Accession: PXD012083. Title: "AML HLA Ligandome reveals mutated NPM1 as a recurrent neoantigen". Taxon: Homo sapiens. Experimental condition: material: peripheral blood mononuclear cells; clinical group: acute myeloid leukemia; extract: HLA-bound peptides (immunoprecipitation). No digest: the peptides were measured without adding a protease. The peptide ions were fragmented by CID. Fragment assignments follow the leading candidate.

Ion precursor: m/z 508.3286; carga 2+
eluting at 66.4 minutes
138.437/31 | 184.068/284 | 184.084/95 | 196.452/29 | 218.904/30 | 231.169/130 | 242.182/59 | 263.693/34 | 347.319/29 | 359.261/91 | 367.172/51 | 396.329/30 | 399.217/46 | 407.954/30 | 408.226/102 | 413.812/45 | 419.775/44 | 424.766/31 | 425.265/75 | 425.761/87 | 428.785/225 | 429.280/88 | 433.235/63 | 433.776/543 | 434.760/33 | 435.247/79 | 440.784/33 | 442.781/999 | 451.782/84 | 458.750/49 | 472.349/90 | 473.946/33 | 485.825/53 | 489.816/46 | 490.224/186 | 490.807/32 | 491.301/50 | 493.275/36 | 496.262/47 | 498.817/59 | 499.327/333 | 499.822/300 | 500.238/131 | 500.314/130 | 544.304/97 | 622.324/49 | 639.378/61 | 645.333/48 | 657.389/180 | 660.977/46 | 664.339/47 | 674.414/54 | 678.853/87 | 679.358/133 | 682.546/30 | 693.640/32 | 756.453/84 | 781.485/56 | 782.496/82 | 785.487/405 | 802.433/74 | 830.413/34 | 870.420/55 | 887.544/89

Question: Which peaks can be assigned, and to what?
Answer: y2 +VL (231.169), y3 +K (359.261), y4 +L (472.349), y8 (887.544), b5 (544.304), b6 +L (657.389), b7 +K (785.487), b8(2+) +V (442.781), b6-H2O (639.378), b8-H2O(2+) (433.776), parent-H2O(2+) (499.327), parent-NH3(2+) (499.822)

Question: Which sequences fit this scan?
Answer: KTNTVLKVL - 90% or KKTEGLVKL - 10%
The evidence is split between these peptides.

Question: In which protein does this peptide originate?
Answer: Sortilin-related receptor (SORL1, Q92673), residues 1609 to 1617.